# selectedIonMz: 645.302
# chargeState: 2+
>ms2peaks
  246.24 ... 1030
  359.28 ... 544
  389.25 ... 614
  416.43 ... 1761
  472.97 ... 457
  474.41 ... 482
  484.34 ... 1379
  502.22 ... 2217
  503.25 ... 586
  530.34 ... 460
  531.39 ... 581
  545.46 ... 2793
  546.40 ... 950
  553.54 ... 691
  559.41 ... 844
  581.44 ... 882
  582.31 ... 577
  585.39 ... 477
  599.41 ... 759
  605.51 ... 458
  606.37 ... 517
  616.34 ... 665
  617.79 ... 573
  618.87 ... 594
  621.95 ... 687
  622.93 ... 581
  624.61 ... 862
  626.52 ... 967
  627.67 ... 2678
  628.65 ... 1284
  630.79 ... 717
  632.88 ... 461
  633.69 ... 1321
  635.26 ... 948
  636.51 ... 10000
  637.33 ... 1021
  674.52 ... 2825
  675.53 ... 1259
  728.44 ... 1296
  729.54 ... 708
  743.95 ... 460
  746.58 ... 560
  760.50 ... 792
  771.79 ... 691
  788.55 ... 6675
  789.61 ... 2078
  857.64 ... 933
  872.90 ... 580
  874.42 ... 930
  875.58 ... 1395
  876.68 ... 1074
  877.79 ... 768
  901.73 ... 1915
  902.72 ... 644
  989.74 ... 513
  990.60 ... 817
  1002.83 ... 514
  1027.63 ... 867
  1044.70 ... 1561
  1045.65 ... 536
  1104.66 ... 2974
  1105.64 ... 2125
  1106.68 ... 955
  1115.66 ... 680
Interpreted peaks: y2 +AR (246.24), y3 +I (359.28), y4 +G (416.43), y5 +E (545.46), y6 +E (674.52), y7 +N (788.55), y8 +L (901.73), y10^2 +DT (559.41), b4 (389.25), b6 +LN (616.34), b8 +EE (874.42), b10 +GI (1044.70), b11 +A (1115.66), b5-18 (484.34), b6-17 (599.41), b7-17 (728.44), b10-17 (1027.63), a5 (474.41), b5 or y9^2 (502.22), precursor-18^2 (636.51), y5 M+1 (546.40), y6 M+1 (675.53), b7-17 M+1 (729.54), y7 M+1 (789.61), y8 M+1 (902.72), b10 M+1 (1045.65)
Best candidate: GDDTLNEEGIAR
Probability correct: 99%
PTMs: none
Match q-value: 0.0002
Measured neutral mass: 1288.589 Da

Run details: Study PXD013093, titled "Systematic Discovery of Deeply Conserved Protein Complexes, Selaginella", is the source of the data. The sample was obtained from Selaginella moellendorffii. Recorded for this sample: run type: fraction series; material: green tissue; extract: native protein extract, size exclusion chromatography; fraction: SEC fraction 12. Digestion protease: trypsin. Data were collected on Orbitrap Fusion Lumos. MS2 resolution: low (0.5 m/z tolerance).